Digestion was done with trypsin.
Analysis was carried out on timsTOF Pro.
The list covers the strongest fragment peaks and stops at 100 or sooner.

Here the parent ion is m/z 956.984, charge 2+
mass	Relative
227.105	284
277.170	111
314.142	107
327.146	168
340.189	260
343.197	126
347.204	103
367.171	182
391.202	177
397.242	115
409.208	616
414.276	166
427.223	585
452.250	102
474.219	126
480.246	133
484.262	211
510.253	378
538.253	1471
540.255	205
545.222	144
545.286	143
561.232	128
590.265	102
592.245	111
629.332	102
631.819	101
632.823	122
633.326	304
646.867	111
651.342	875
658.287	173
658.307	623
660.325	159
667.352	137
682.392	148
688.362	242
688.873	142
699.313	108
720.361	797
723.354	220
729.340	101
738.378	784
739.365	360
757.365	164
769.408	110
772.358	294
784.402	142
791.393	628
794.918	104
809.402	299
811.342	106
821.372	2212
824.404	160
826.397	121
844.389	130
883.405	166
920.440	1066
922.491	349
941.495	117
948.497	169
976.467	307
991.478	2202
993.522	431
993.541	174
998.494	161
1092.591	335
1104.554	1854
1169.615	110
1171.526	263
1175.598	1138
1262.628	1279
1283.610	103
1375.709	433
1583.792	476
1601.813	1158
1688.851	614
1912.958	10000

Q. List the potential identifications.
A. (pyro)-QISPELSALAVYC(pam)HATR (0.99)

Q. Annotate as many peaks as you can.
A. 1912.96: precursor+, 821.37: y6+, 991.48: y8+, 1104.55: y9+, 538.25: b5+, 1262.63: y11+, 1601.81: y14+, 1175.60: y10+, 920.44: y7+, 651.34: b6+, 720.36: b7-H2O+, 791.39: b8-H2O+, 658.31: y5+, 409.21: b4+, 1688.85: y15+, 1583.79: y14-H2O+, 1375.71: y12+, 993.52: b10+, 510.25: a5+, 922.49: b9+, 1092.59: b11+, 633.33: b6-H2O+, 809.40: b8+, 227.11: internal PE, 340.19: internal PEL, 688.36: y12++, 484.26: y4+, 391.20: b4-H2O+, 343.20: internal SALA, 347.20: y3+, 631.82: y11++

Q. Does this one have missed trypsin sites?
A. No.

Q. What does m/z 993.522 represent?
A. m/z 993.522: b10+, the first 10 residues (QISPELSALA), charge 1+.